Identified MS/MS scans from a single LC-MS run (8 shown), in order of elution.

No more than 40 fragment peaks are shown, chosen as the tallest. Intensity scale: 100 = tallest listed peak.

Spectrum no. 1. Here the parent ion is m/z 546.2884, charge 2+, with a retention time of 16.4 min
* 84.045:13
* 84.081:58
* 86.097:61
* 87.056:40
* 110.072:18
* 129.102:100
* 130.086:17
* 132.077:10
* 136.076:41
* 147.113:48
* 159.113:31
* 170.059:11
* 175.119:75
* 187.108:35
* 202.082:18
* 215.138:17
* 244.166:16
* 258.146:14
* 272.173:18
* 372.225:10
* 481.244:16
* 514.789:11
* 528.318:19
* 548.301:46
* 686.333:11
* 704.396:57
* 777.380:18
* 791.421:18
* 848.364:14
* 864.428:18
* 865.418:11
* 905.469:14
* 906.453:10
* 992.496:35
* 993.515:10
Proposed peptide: VSNSGVSSNIK
ID confidence: firm
PTMs: none
Explained intensity: 58%
Taxon: Nasonia vitripennis
Labelled peaks:
  147.113 y1
  548.301 y5
  704.396 y7
  791.421 y8
  905.469 y9
  992.496 y10
  187.108 b2
  129.102 y1-H2O
  130.086 y1-NH3
  159.113 a2
  84.081 K-NH3 immonium
  86.097 L/I immonium
  87.056 N immonium

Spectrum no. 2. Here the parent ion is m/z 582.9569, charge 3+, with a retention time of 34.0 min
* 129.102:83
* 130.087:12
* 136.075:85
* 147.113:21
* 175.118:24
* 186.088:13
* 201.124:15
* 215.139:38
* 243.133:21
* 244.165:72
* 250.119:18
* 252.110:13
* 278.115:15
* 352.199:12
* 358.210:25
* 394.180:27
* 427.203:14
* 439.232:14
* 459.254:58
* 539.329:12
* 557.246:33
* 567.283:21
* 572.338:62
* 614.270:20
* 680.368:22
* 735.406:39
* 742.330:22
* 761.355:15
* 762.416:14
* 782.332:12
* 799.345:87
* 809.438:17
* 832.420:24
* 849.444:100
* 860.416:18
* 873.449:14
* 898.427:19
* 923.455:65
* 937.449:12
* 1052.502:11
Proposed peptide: GGHAAYGQGVNYITNPK
ID confidence: firm
PTMs: none
Explained intensity: 74%
Labelled peaks:
  147.113 y1
  244.165 y2
  358.210 y3
  459.254 y4
  572.338 y5
  735.406 y6
  849.444 y7
  252.110 b3
  394.180 b5
  557.246 b6
  614.270 b7
  742.330 b8
  799.345 b9
  898.427 b10
  129.102 y1-H2O
  130.087 y1-NH3
  832.420 y7-NH3
  782.332 b9-NH3
  186.088 int(GQ)
  215.139 int(IT)
  250.119 int(NY-CO)
  278.115 int(NY)
  136.075 Y immonium

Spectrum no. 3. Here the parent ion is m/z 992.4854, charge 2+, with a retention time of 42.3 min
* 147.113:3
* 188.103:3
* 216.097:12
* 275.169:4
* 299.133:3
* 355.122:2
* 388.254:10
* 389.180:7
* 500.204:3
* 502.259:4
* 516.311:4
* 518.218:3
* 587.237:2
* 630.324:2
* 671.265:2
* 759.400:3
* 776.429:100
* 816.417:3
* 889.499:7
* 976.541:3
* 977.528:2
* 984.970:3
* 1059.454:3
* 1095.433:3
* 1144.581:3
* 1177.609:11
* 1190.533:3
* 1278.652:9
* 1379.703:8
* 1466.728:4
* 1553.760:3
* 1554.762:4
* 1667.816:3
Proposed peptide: NTTNSSTTSNSIPYQLQK
ID confidence: firm
PTMs: none
Explained intensity: 91%
Taxon: Nasonia vitripennis
Labelled peaks:
  147.113 y1
  275.169 y2
  388.254 y3
  516.311 y4
  776.429 y6
  889.499 y7
  976.541 y8
  1177.609 y10
  1278.652 y11
  1379.703 y12
  1466.728 y13
  1553.760 y14
  1667.816 y15
  216.097 b2
  518.218 b5
  1095.433 b11
  759.400 y6-NH3
  299.133 b3-H2O
  500.204 b5-H2O
  587.237 b6-H2O
  1190.533 b12-H2O
  188.103 a2
  389.180 int(PYQ)
  630.324 int(PYQLQ)
  1554.762 y14+i

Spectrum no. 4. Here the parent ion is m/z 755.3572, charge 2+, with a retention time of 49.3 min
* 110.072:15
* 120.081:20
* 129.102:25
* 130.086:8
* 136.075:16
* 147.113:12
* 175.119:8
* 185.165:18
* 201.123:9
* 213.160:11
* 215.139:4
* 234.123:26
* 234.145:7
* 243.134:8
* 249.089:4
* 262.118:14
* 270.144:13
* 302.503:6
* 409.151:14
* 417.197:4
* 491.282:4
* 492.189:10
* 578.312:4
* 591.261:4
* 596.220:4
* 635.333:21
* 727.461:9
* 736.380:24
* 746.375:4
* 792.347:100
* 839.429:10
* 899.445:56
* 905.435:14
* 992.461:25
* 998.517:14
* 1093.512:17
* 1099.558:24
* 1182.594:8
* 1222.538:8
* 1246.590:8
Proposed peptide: SSLETSLPVTC[Carbamidomethyl]C[Carbamidomethyl]R
ID confidence: firm
PTMs: carbamidomethylation on C11 and carbamidomethylation on C12
Explained intensity: 32%
Taxon: Nasonia vitripennis
Labelled peaks:
  175.119 y1
  596.220 y4
  792.347 y6
  905.435 y7
  992.461 y8
  1093.512 y9
  1222.538 y10
  417.197 b4
  270.144 b3-H2O

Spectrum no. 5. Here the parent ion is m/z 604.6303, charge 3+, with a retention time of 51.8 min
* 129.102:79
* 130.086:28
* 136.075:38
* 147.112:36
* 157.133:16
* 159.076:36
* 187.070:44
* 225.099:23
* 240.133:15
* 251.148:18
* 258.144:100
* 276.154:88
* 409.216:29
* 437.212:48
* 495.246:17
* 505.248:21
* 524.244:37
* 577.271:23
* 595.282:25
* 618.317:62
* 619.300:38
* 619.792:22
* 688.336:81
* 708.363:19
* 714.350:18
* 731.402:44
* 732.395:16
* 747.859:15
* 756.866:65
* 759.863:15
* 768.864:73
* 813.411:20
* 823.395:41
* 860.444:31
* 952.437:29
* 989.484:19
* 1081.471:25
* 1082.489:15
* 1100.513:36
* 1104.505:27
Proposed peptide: DALHSALDEELARDEK
ID confidence: firm
PTMs: none
Explained intensity: 84%
Taxon: Nasonia vitripennis
Labelled peaks:
  147.112 y1
  276.154 y2
  618.317 y5
  731.402 y6
  860.444 y7
  989.484 y8
  495.246 y8(2+)
  1104.505 y9
  688.336 y12(2+)
  756.866 y13(2+)
  813.411 y14(2+)
  187.070 b2
  437.212 b4
  524.244 b5
  595.282 b6
  708.363 b7
  823.395 b8
  952.437 b9
  1081.471 b10
  768.864 b14(2+)
  129.102 y1-H2O
  130.086 y1-NH3
  258.144 y2-H2O
  747.859 y13-H2O(2+)
  577.271 b6-H2O
  759.863 b14-H2O(2+)
  159.076 a2
  409.216 a4
  225.099 int(HS)
  251.148 int(LH)

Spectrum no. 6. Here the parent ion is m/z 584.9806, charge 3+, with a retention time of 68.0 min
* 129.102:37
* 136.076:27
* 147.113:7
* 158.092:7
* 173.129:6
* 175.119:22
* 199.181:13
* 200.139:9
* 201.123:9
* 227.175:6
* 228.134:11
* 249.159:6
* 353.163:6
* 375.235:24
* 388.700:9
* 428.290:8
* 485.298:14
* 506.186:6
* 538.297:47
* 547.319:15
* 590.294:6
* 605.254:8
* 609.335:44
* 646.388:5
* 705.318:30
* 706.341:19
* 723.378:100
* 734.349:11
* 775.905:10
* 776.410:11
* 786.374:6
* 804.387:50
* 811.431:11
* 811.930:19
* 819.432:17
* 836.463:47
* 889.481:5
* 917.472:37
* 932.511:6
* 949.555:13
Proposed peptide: AKDFQDVIINAYTVR
ID confidence: firm
PTMs: none
Explained intensity: 73%
Labelled peaks:
  175.119 y1
  375.235 y3
  538.297 y4
  609.335 y5
  723.378 y6
  836.463 y7
  200.139 b2
  590.294 b5
  705.318 b6
  353.163 b6(2+)
  804.387 b7
  917.472 b8
  158.092 y1-NH3
  819.432 y7-NH3
  932.511 y8-NH3
  786.374 b7-H2O
  889.481 a8
  173.129 int(TV-CO)
  199.181 int(II-CO)
  201.123 int(TV)
  227.175 int(II)
  228.134 int(IN)
  506.186 int(DFQD)
  136.076 Y immonium

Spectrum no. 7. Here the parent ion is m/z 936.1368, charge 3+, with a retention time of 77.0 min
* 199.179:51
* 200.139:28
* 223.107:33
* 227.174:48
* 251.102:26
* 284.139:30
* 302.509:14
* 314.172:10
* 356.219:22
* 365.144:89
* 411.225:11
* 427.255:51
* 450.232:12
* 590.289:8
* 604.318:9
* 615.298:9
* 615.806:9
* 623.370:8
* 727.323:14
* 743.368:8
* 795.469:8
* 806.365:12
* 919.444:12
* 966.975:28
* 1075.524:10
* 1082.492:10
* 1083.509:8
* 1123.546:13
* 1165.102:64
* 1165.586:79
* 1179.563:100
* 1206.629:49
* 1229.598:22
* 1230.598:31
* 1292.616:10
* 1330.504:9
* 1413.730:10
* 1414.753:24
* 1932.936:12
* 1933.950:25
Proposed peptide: SYNIPWLPKDEEQPAEQSALVTYK
ID confidence: good
PTMs: none
Explained intensity: 36%
Labelled peaks:
  411.225 y3
  623.370 y5
  1206.629 y11
  1932.936 y17
  966.975 y17(2+)
  1165.102 y20(2+)
  251.102 b2
  365.144 b3
  1083.509 b19-H2O(2+)
  223.107 a2
  727.323 int(PKDEEQ)
  1933.950 y17+i

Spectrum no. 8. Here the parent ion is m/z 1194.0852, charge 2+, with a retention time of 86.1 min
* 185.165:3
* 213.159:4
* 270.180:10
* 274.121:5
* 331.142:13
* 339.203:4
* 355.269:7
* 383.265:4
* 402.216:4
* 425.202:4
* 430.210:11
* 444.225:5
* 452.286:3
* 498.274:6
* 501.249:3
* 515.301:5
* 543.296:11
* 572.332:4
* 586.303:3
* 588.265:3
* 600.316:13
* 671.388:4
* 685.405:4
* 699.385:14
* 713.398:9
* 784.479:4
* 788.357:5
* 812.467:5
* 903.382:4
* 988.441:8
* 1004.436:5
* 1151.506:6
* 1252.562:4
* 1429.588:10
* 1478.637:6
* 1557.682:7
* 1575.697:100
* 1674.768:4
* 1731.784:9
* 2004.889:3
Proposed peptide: IVGIC[Carbamidomethyl]LGVPPETFTWEYYDK
ID confidence: firm
PTMs: carbamidomethylation on C5
Explained intensity: 77%
Taxon: Nasonia vitripennis
Labelled peaks:
  425.202 y3
  588.265 y4
  903.382 y6
  1004.436 y7
  1151.506 y8
  1252.562 y9
  1478.637 y11
  1575.697 y12
  788.357 y12(2+)
  1674.768 y13
  1731.784 y14
  2004.889 y16
  213.159 b2
  270.180 b3
  383.265 b4
  543.296 b5
  713.398 b7
  812.467 b8
  1557.682 y12-H2O
  185.165 a2
  355.269 a4
  515.301 a5
  685.405 a7
  784.479 a8
  274.121 int(IC[Carbamidomethyl])
  331.142 int(GIC[Carbamidomethyl])
  430.210 int(VGIC[Carbamidomethyl])
  444.225 int(GIC[Carbamidomethyl]L)

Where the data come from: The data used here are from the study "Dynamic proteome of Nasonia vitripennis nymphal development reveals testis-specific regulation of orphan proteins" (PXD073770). The sample originates from Nasonia vitripennis. The peptides come from proteins digested with trypsin. Tandem mass spectra were obtained on Q Exactive HF.